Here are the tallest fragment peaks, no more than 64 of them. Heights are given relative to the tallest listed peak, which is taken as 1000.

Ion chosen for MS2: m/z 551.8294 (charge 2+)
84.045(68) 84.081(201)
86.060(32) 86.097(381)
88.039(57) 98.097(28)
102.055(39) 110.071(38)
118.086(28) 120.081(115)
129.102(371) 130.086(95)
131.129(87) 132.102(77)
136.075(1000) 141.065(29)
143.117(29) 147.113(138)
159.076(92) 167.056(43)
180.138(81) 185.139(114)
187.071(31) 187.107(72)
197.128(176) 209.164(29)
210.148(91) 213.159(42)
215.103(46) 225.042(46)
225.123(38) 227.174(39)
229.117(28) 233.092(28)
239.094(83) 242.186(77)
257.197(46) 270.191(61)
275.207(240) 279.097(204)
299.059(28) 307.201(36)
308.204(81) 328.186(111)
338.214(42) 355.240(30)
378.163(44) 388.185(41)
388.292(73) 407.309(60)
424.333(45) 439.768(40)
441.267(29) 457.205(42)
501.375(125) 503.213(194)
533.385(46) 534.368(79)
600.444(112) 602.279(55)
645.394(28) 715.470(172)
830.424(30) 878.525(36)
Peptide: [Gln->pyro-Glu]-QLYDVLIKK (secure, 99%)
Cleavages seen: 7 of 8 | Protein's organism: Homo sapiens | Neutral mass: 1101.644 Da
Matched peaks: {"y1": 147.113, "y2": 275.207, "y3": 388.292, "y4": 501.375, "y5": 600.444, "y6": 715.470, "y7": 878.525, "y7²⁺": 439.768, "b2": 225.123, "b3": 388.185, "b4": 503.213, "b5": 602.279, "y1-H2O": 129.102, "y1-NH3": 130.086, "y2-H2O": 257.197, "a1": 84.045, "a2": 197.128, "int(DV-CO)": 187.107, "int(VL)": 213.159, "int(DV)": 215.103, "int(LI)": 227.174, "int(IK)": 242.186, "int(YD)": 279.097, "int(DVL)": 328.186, "int(YDV)": 378.163, "int(DVLI)": 441.267, "imm(K-NH3)": 84.081, "imm(L/I)": 86.097, "imm(D)": 88.039, "imm(Y)": 136.075}

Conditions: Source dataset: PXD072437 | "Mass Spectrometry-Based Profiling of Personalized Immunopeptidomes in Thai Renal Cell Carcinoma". The biological material was derived from Homo sapiens. No protease was used to prepare these peptides. Acquisition instrument: Q Exactive HF.